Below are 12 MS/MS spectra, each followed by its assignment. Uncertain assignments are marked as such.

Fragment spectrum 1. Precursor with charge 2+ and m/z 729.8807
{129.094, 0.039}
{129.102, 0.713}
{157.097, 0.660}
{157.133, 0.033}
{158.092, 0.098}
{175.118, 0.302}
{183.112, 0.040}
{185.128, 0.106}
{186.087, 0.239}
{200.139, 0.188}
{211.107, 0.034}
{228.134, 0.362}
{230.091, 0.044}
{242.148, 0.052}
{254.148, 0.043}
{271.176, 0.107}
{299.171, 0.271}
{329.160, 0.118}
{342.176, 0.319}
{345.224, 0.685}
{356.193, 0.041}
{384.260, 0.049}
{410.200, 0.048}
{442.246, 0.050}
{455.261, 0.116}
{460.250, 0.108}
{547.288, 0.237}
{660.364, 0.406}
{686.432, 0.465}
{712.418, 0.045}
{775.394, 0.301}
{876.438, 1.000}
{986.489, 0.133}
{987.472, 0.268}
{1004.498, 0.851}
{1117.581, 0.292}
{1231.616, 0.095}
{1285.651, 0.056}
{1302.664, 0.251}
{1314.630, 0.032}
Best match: [Carbamyl]-IANLQTDLSDGLR
Certainty: 0.85
Other candidates: anything else [0.15]
Peak identities:
129.10,a1
157.10,b1
158.09,y1-NH3
175.12,y1
186.09,int. AN
200.14,a2
228.13,b2
242.15,int. LQ
271.18,y2-NH3
299.17,int. ANL
342.18,b3
345.22,y3
356.19,int. NLQ
455.26,b4
460.25,y4
547.29,y5
660.36,y6
775.39,y7
876.44,y8
986.49,y9-H2O
987.47,y9-NH3
1004.50,y9
1117.58,y10
1231.62,y11
1302.66,y12

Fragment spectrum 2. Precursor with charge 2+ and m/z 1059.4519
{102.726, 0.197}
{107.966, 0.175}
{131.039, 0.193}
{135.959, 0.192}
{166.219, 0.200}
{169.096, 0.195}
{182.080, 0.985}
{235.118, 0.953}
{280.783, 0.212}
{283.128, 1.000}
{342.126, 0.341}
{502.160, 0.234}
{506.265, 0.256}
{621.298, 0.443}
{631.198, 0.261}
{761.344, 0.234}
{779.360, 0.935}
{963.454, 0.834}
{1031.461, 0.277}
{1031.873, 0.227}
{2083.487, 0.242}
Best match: ASDPHLGTPSPEDC[Carbamidomethyl]ELETY
Certainty: 0.90
Other candidates: none
Peak identities:
182.08,y1
235.12,int. PH
283.13,y2
342.13,int. PED
502.16,int. PEDC[Carbamidomethyl]
621.30,b6
631.20,int. PEDC[Carbamidomethyl]E
779.36,b8
963.45,b10

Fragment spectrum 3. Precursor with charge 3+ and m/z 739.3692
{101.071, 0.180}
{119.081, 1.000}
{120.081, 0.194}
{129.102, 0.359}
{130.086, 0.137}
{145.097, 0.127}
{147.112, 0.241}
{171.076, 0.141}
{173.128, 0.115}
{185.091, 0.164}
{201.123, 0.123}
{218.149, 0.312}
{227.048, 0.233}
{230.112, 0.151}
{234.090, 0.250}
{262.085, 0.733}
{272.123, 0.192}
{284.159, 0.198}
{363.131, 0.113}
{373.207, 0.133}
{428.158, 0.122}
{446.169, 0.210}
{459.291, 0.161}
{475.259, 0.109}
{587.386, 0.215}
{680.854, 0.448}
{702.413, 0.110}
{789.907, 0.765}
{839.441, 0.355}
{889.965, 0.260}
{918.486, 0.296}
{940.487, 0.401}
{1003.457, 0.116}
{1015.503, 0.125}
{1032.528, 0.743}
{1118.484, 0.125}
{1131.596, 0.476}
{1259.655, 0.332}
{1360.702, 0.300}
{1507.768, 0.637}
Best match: VKDVTVLQNTDGNNNEAWAK
Certainty: 0.90
Other candidates: none
Peak identities:
101.07,imm. Q
129.10,y1-H2O
130.09,y1-NH3
147.11,y1
201.12,y2-NH3
218.15,y2
475.26,y4
1003.46,y9
1118.48,y10

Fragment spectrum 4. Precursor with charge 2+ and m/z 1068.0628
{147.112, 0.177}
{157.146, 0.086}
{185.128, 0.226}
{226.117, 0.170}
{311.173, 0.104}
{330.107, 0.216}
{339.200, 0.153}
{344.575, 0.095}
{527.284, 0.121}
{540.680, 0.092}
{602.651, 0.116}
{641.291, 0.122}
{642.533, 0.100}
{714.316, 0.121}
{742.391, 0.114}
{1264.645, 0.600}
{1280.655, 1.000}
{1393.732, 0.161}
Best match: LAAC[Carbamidomethyl]VNLIPQITSIYEW[Oxidation]K
Certainty: 0.40
Other candidates: anything else [0.60]
Peak identities:
147.11,y1
185.13,b2
226.12,int. PQ
339.20,int. IPQ
527.28,int. PQITS
641.29,y4
742.39,b7
1280.66,y10
1393.73,y11

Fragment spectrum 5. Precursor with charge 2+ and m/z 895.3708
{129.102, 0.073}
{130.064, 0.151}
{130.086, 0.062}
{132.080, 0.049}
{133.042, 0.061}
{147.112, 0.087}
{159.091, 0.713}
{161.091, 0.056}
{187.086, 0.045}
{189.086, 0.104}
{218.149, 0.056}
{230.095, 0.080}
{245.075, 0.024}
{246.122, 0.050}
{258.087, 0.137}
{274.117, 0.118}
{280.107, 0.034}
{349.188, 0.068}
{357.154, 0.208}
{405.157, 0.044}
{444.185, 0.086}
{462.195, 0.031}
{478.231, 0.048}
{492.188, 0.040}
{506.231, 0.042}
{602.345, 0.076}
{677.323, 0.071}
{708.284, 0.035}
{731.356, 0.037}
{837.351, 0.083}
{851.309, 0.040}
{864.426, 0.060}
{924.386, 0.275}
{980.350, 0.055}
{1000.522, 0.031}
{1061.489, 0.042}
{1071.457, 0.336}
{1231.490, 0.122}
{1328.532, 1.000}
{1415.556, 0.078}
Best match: TSWSPC[Carbamidomethyl]FSC[Carbamidomethyl]AQEMAK
Certainty: 0.99
Other candidates: none
Peak identities:
129.10,y1-H2O
130.09,y1-NH3
133.04,imm. C(cam)
147.11,y1
159.09,imm. W
161.09,a2
189.09,b2
218.15,y2
230.10,int. PC[Carbamidomethyl]-CO
246.12,int. SW-CO
258.09,int. PC[Carbamidomethyl]
274.12,int. SW
349.19,y3
357.15,b3-H2O
405.16,int. PC[Carbamidomethyl]F
444.19,b4-H2O
462.20,b4
478.23,y4
492.19,int. SPC[Carbamidomethyl]F
677.32,y6
708.28,y12^2
837.35,y7
924.39,y8
1071.46,y9
1231.49,y10
1328.53,y11
1415.56,y12

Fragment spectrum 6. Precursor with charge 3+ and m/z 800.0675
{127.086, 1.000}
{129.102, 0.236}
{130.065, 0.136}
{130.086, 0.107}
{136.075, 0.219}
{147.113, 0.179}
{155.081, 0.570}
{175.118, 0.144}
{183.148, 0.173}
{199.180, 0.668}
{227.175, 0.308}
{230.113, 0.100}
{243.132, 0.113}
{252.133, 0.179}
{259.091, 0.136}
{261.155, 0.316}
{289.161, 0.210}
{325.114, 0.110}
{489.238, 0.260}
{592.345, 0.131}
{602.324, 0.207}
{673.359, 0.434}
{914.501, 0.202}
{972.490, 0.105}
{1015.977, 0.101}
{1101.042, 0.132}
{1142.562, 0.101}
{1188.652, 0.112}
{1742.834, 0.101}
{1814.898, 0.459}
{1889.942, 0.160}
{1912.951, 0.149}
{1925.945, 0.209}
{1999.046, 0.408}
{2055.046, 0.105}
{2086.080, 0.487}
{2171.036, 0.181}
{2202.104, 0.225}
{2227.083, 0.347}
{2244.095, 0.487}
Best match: LLEEVAEQC[Carbamidomethyl]HGPITLDFAINK as its M+1 isotope
Certainty: 0.55
Other candidates: LLEEVAEQ[Deamidated]C[Carbamidomethyl]HGPITLDFAINK [0.30]; anything else [0.15]
Peak identities (best match):
129.10,y1-H2O
130.09,y1-NH3
147.11,y1
199.18,a2
227.18,b2
261.16,y2
592.35,y5
1142.56,y20^2
1188.65,y11
1742.83,y15
1912.95,y17
2171.04,y19

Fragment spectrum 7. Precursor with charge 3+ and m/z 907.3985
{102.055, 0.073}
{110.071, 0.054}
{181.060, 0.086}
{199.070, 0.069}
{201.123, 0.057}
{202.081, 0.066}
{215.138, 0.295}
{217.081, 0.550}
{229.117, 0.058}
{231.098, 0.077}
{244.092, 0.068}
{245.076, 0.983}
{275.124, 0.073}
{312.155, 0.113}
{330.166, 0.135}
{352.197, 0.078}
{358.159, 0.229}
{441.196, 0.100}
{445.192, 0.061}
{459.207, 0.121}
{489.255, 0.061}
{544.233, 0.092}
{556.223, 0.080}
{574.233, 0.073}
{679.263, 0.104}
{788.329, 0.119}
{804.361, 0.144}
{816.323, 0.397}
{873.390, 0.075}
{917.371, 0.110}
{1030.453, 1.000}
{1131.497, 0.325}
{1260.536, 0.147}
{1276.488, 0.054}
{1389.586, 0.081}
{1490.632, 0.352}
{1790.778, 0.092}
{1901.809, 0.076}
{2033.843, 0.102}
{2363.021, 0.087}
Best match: DELTDLDQSNVTEETPEGEEHHPV
Certainty: 0.99
Other candidates: none
Peak identities:
102.06,imm. E
110.07,imm. H
201.12,int. VT
202.08,int. SN
215.14,y2
217.08,a2
229.12,int. DL
231.10,int. TE
244.09,int. DQ
245.08,b2
275.12,int. HH
330.17,a3
352.20,y3
358.16,b3
441.20,b4-H2O
445.19,int. TDLD
459.21,b4
489.26,y4
556.22,b5-H2O
574.23,b5
679.26,int. PEGEEH
804.36,y7
1030.45,y9
1260.54,y11
1389.59,y12
1490.63,y13
1790.78,y16
1901.81,y17-NH3
2033.84,y18
2363.02,y21

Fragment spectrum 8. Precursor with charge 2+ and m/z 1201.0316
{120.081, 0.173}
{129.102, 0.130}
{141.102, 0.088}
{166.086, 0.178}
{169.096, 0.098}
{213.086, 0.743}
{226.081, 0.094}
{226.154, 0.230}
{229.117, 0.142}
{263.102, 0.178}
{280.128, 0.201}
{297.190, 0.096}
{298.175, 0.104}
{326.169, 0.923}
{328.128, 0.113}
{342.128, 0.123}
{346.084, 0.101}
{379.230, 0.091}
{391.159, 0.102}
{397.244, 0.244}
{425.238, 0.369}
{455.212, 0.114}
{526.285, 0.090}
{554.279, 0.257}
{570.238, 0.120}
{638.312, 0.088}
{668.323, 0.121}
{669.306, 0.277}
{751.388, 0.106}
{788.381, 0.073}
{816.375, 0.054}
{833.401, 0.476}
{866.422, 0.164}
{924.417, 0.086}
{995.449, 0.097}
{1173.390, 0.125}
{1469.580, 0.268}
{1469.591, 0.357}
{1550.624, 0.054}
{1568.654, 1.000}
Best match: APKPEDIDEEDDDVPDLVENF
Certainty: 0.99
Other candidates: none
Peak identities:
120.08,imm. F
141.10,a2
166.09,y1
169.10,b2
213.09,int. PD
226.15,int. PK
229.12,int. DI
263.10,y2-NH3
280.13,y2
297.19,b3
326.17,int. PDL
342.13,int. PED
346.08,int. DDD
391.16,y3-H2O
425.24,int. VPDL
455.21,int. PEDI
554.28,int. PDLVE
570.24,int. PEDID
638.31,b6
668.32,int. PDLVEN
816.38,y7-NH3
833.40,y7
866.42,b8
1469.59,b13
1568.65,b14

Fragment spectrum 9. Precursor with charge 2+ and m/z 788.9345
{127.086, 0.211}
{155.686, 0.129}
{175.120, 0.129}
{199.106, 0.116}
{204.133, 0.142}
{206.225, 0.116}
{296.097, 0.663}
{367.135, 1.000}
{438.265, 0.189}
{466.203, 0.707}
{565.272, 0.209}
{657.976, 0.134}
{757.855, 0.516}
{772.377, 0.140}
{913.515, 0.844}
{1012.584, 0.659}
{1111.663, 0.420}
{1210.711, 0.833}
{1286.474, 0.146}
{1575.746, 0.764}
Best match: [Carbamyl]-DHAVVVGVYRPPPK
Certainty: 0.40
Other candidates: anything else [0.60]
Peak identities:
296.10,b2
367.14,b3
438.27,y4
466.20,b4
565.27,b5
913.52,y8
1012.58,y9
1111.66,y10
1210.71,y11

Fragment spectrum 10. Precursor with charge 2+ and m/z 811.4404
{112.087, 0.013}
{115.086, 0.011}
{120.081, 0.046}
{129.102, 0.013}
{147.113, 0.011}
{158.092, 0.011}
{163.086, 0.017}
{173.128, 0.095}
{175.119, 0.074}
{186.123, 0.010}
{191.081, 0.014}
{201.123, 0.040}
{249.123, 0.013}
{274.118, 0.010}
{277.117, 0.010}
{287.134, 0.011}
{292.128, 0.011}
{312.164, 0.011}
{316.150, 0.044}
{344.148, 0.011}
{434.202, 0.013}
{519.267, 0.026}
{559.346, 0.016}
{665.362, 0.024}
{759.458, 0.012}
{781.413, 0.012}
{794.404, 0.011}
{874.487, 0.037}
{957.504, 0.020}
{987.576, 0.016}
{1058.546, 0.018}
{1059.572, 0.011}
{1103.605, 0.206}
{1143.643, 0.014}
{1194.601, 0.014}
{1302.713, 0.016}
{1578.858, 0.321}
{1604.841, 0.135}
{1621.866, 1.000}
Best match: [Carbamyl]-FTARPLVETIFER
Certainty: 0.90
Other candidates: none
Peak identities:
112.09,imm. R-NH3
120.08,imm. F
158.09,y1-NH3
163.09,a1
175.12,y1
191.08,b1
274.12,b2-H2O
287.13,y2-NH3
292.13,b2
434.20,y3-NH3
519.27,b4
665.36,y5
794.40,y6
957.50,b8
1058.55,b9
1103.61,y9
1621.87,parent

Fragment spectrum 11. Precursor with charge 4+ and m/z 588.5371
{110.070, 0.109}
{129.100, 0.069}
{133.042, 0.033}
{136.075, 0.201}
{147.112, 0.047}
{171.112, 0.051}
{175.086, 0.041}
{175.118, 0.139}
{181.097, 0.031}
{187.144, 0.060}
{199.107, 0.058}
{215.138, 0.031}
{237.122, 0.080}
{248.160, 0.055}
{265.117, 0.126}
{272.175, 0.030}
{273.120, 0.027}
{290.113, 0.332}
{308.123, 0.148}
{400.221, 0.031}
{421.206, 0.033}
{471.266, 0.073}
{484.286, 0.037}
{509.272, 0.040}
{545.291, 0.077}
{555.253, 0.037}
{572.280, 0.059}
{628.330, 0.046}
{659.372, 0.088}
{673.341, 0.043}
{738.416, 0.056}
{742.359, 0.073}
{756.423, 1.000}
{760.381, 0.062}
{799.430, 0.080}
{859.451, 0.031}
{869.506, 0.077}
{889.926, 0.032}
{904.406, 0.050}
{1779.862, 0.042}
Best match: PTITC[Carbamidomethyl]SSC[Carbamidomethyl]SSHINSVHVHISK
Certainty: 0.60
Other candidates: anything else [0.40]
Peak identities:
110.07,imm. H
133.04,imm. C(cam)
147.11,y1
171.11,a2
181.10,b2-H2O
199.11,b2
484.29,y4
555.25,b5-H2O
889.93,y16^2

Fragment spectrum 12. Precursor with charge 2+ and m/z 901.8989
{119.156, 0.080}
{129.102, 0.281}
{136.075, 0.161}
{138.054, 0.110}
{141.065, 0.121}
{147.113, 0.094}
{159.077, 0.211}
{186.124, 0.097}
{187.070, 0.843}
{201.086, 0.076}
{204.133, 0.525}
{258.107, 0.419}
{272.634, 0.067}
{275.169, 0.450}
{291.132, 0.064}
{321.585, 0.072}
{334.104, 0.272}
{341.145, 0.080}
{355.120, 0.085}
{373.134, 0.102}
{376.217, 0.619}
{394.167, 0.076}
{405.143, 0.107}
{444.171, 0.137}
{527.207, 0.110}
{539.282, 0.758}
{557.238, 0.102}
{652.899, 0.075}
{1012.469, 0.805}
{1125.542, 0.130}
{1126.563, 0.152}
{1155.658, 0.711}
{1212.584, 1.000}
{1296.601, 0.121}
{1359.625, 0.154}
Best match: GEADAM[Oxidation]SLD[Dehydrated]GGYVYTAGK
Certainty: 0.85
Other candidates: anything else [0.15]
Peak identities:
129.10,y1-H2O
136.08,imm. Y
147.11,y1
159.08,a2
186.12,y2-H2O
187.07,b2
201.09,int. EA
204.13,y2
258.11,b3
275.17,y3
334.10,int. DAM[Oxidation]
355.12,b4-H2O
373.13,b4
376.22,y4
405.14,int. ADAM[Oxidation]
444.17,b5
527.21,b6-CH4SO
539.28,y5
1012.47,y10
1125.54,y11
1212.58,y12
1359.63,y13

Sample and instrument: The sample originates from Homo sapiens. For digestion, trypsin was used. Mass spectrometer: Q Exactive. Processing: isotope clusters collapsed and converted to charge 1; other peaks left as measured.